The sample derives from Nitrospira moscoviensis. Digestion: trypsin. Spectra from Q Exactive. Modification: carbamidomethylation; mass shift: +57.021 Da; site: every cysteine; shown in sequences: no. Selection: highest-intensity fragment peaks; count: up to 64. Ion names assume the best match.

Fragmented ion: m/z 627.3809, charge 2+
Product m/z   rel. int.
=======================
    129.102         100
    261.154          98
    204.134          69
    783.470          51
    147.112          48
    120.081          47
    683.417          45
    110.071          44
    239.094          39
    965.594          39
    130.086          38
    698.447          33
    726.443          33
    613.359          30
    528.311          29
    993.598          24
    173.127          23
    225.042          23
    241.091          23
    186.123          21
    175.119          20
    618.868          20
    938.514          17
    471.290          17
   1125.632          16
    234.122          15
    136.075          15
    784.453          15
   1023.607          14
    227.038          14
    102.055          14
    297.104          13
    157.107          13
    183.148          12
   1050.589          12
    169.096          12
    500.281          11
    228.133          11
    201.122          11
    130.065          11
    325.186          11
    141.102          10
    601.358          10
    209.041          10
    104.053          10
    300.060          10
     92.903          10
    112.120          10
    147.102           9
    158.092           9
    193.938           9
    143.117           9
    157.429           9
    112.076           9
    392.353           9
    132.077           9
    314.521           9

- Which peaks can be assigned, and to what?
  147.112 -> y1 +K; 204.134 -> y2 +G; 261.154 -> y3 +G; 471.290 -> y5 +PL; 528.311 -> y6 +G; 500.281 -> b4; 613.359 -> b5 +L; 726.443 -> b6 +I; 783.470 -> b7 +G; 993.598 -> b9 +PL; 129.102 -> y1-H2O; 130.086 -> y1-NH3; 186.123 -> y2-H2O; 618.868 -> precursor-NH3²⁺; 228.133 -> internal-LGG; 325.186 -> internal-GPLG; 102.055 -> imm E

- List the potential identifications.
  1. RLTELIGPLGGK (prob. 99%)

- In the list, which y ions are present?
  y1, y2, y3, y5 and y6.

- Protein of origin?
  Argininosuccinate lyase (argH, A0A0K2G7A4), residues 103 to 114.

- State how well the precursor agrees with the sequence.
  A theoretical m/z of 627.3824 puts the error at -2.4 ppm.

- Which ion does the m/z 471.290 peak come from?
  mz=471.290; ion=y5; description=the last 5 residues (PLGGK), charge 1+